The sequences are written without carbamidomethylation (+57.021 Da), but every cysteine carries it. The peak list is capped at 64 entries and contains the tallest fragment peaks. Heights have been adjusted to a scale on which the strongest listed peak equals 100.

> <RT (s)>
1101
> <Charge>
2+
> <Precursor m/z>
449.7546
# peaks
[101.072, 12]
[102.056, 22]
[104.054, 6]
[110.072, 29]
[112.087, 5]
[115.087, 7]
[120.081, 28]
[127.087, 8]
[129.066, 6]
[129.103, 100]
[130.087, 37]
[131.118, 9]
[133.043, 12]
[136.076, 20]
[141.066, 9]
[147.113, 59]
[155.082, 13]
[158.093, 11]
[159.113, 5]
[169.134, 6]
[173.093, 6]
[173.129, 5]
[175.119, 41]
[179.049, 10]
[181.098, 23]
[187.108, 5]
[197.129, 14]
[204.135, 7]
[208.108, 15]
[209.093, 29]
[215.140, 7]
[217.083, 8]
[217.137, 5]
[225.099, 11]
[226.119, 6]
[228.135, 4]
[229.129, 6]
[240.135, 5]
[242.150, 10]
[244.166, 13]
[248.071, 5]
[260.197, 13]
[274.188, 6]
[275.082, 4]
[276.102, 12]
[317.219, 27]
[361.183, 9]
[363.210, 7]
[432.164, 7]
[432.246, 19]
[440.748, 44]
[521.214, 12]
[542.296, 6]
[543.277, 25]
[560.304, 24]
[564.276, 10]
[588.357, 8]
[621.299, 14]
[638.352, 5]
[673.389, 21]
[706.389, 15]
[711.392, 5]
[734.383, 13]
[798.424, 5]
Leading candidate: QPIQDGLK - 0.99
Formula: C39H67N11O13 | Theoretical neutral mass: 897.4920 Da | Precursor error: +3.0 ppm | Explained intensity: 50% | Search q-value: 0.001 | Protein match: Glutathione hydrolase 1 proenzyme-like (LOC116304789, A0A6P8ITA0) | Residues: 539-546 | Residues the ladder does not order: Q1-P2
Ion assignments:
  101.072 a(1)
  129.103 y(1)-H2O
  130.087 y(1)-NH3
  147.113 y(1)
  208.108 b(2)-H2O
  209.093 b(2)-NH3
  226.119 b(2)
  260.197 y(2)
  317.219 y(3)
  432.246 y(4)
  440.748 prec-H2O++
  542.296 y(5)-H2O
  543.277 y(5)-NH3
  560.304 y(5)
  564.276 b(5)-H2O
  621.299 b(6)-H2O
  673.389 y(6)
  734.383 b(7)-H2O

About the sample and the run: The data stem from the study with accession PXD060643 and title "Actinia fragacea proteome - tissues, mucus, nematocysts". The sample is from Actinia fragacea. Experimental condition: extract: SDT buffer protein extract, trypsin digest. Protease used: trypsin. Spectra were acquired by HCD fragmentation; the instrument was Q Exactive HF.